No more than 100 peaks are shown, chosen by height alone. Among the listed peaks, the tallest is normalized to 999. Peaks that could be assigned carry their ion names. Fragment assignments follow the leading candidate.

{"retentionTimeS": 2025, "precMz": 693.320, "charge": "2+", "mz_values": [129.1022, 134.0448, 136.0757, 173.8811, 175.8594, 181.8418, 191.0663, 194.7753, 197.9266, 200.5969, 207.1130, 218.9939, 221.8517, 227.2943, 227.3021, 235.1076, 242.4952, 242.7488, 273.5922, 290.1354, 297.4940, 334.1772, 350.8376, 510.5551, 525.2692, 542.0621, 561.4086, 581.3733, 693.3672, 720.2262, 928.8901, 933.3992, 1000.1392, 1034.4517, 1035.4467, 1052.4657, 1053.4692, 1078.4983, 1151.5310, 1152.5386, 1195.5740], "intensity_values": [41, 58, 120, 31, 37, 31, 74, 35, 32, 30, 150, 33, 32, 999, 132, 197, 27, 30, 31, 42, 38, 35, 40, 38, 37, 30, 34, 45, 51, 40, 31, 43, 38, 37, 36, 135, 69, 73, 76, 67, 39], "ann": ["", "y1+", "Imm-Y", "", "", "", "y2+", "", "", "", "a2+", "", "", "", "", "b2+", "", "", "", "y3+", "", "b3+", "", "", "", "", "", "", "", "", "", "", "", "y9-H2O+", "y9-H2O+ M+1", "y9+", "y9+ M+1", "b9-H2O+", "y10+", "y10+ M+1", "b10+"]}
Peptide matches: {"AYVFERDQSVGD": 0.90}
Calculated monoisotopic mass: 1384.6259 Da
Cleavages seen: 5 of 11
Observed mass: 1384.625 Da
Order taken from the database: A1-Y2, F4-S9

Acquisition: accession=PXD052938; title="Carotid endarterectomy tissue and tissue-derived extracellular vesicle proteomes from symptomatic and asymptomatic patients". Taxonomy: Homo sapiens. Digestion was done with trypsin. These are HCD spectra acquired on Orbitrap Exploris 480.